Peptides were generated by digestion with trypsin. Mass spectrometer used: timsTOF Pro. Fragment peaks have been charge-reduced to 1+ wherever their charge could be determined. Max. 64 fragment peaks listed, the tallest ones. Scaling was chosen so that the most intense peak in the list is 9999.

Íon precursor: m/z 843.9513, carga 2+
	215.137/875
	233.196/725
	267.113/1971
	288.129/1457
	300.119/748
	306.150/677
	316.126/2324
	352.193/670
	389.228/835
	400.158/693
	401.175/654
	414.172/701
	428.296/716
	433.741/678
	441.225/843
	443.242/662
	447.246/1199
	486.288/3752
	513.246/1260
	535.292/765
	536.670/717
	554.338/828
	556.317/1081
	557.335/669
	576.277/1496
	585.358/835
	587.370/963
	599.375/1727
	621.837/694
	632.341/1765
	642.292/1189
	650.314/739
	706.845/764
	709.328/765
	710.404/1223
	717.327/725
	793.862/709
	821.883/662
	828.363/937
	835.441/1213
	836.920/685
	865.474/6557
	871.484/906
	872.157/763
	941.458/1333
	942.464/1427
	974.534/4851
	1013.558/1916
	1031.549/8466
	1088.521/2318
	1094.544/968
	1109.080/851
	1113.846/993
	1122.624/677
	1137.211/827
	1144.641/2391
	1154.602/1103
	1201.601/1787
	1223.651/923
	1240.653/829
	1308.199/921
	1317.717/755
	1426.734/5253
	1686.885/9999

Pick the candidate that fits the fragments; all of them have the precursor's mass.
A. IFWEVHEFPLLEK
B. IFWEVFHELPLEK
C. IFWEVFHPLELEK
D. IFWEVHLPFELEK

Choice B, IFWEVFHELPLEK. A count of matched b and y ions gives 8 for A, 10 for B, 6 for C and 5 for D.

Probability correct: 0.99
Assignments:
1686.89	parent
865.47	y(7)
1426.73	y(11)
486.29	y(4)
1088.52	b(8)
1201.60	b(9)
599.38	y(5)
576.28	b(4)
942.46	b(7)-18 isotope
941.46	b(7)-18
513.25	int(EVFH)
710.40	y(6)-18
835.44	parent-17^2+
447.25	b(3)
556.32	y(9)^2+
1240.65	y(10)